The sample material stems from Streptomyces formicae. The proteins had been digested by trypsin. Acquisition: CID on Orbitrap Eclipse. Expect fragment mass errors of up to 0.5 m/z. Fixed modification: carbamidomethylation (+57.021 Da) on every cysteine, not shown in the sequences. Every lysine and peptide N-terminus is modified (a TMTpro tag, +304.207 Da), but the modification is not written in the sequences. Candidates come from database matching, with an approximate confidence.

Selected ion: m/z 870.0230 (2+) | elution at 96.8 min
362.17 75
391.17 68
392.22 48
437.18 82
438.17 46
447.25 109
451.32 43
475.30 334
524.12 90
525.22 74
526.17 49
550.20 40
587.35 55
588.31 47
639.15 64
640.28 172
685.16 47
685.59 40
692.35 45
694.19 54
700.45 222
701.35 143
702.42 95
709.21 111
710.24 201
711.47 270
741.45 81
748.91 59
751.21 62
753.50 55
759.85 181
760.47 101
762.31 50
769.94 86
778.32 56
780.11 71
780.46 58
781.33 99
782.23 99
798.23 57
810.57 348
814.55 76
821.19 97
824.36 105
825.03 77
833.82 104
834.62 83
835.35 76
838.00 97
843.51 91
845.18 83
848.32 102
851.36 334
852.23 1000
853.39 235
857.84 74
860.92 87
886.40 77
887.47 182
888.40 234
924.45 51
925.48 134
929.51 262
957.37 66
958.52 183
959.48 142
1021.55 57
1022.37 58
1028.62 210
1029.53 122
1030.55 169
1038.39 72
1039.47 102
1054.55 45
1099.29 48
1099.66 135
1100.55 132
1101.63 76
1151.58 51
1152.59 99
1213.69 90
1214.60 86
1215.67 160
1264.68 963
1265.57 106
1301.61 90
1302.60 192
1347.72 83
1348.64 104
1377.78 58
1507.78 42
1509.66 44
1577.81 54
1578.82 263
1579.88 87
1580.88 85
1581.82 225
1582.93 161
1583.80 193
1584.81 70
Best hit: GLPLEDVAPAALLR
Posterior probability: 0.99
PTMs: only the fixed ones
Error: +0.0 ppm
Explained intensity: 28%
Backbone bonds with an ion: 7 of 13
Protein's organism: Streptomyces formicae
Order not shown by the fragments: P3-L4, P9-R14
Fragment matches: 640.28 = y6+, 711.47 = y7+, 810.57 = y8+, 925.48 = y9+, 1054.55 = y10+, 1264.68 = y12+, 1377.78 = y13+, 362.17 = b1+, 475.30 = b2+, 685.59 = b4+, 814.55 = b5+, 929.51 = b6+, 1028.62 = b7+, 1099.66 = b8+, 447.25 = a2+, 860.92 = precursor-H2O++, 1029.53 = b7+ iso1, 1265.57 = y12+ iso1